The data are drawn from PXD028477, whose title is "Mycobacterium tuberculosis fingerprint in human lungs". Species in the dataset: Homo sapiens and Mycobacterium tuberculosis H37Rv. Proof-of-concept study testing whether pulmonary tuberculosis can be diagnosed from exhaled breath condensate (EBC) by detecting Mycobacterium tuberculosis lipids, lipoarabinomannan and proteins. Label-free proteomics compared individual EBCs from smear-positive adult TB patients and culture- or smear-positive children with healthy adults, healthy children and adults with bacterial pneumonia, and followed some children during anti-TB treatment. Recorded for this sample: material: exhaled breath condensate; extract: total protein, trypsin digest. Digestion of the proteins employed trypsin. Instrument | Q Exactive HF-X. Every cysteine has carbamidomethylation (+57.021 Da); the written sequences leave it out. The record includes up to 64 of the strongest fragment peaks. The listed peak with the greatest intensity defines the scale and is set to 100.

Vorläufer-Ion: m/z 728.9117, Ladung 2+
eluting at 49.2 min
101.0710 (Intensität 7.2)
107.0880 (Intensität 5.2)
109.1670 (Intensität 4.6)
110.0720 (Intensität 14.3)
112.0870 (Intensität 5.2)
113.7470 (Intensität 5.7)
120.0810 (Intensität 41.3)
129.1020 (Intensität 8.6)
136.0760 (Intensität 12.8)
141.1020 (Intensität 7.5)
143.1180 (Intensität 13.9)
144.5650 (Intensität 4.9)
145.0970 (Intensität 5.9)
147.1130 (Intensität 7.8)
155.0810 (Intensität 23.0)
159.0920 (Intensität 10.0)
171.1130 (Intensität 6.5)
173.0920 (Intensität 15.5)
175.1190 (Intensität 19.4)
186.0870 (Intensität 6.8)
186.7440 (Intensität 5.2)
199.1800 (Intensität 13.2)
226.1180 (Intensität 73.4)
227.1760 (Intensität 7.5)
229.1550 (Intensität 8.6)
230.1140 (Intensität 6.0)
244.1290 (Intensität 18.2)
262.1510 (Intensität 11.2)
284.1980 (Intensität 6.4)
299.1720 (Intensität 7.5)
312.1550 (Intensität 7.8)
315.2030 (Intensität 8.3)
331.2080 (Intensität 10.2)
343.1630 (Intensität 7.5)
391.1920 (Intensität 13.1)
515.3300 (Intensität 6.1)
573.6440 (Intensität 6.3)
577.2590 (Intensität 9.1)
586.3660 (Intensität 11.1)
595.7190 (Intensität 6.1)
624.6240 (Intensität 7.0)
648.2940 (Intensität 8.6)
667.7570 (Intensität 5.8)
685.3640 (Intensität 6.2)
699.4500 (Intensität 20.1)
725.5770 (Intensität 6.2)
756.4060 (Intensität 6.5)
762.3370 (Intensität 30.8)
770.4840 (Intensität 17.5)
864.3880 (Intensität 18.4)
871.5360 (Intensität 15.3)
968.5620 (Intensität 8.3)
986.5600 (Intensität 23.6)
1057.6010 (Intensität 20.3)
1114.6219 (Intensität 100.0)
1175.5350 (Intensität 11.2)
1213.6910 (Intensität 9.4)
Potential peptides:
1. ATAVGADTALAQIVR - high
Modified residues: none | Elemental formula: C62H109N19O21 | Protein: Probable copper-exporting P-type ATPase V (ctpV, P9WPS3) | Location: 342-356 | Observed mass: 1455.809 Da
Fragment ions: {"175.1190": "y1", "515.3300": "y4", "586.3660": "y5", "699.4500": "y6", "770.4840": "y7", "871.5360": "y8", "986.5600": "y9", "1057.6010": "y10", "1114.6219": "y11", "1213.6910": "y12", "173.0920": "b2", "244.1290": "b3", "155.0810": "b2-H2O", "226.1180": "b3-H2O", "145.0970": "a2", "143.1180": "AV-CO internal", "171.1130": "AV internal", "299.1720": "AVGA internal", "343.1630": "VGAD internal", "101.0710": "imm(Q)", "112.0870": "imm(R-NH3)"}